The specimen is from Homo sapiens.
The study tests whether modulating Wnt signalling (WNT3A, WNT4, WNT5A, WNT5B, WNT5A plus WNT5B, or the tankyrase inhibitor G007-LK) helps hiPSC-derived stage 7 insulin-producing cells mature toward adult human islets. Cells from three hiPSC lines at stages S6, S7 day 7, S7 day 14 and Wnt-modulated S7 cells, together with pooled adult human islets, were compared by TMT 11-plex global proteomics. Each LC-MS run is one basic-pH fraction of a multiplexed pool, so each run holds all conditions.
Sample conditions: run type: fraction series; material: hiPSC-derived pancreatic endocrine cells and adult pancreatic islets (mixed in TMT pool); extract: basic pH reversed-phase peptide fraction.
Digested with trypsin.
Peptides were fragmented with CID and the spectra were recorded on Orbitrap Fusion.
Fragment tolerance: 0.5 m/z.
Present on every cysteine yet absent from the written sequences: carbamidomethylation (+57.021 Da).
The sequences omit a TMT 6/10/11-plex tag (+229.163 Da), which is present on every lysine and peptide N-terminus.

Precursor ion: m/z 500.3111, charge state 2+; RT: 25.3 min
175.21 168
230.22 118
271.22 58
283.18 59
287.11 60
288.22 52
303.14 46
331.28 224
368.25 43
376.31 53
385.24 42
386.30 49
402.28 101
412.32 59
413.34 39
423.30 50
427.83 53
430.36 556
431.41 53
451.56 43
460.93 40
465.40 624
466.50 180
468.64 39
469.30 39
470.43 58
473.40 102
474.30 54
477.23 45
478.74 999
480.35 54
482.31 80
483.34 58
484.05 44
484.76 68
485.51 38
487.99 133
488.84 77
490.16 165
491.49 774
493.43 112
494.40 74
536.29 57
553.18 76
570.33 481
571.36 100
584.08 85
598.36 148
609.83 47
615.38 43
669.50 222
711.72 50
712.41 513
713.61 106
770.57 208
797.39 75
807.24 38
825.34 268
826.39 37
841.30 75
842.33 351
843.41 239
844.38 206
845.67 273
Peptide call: TVPANIR [99%]
Mods: only the fixed ones; Molecular formula: C41[13C]4H79N12[15N]O12; Mass error: +0.1 ppm; Explained intensity: 42%; From protein: Glycine dehydrogenase (decarboxylating), mitochondrial (GLDC, P23378); Residues: 94-100; Species: Homo sapiens; Precursor neutral mass: 998.608 Da
Fragment annotation:
  175.21 y1
  271.22 y2-NH3
  303.14 a1
  331.28 b1
  385.24 y3-NH3
  402.28 y3 or a2
  412.32 b2-H2O
  430.36 b2
  431.41 b2 isotope
  473.40 y4
  491.49 precursor-H2O++
  570.33 y5
  571.36 y5 isotope
  598.36 b4
  669.50 y6
  712.41 b5
  825.34 b6
  826.39 b6 isotope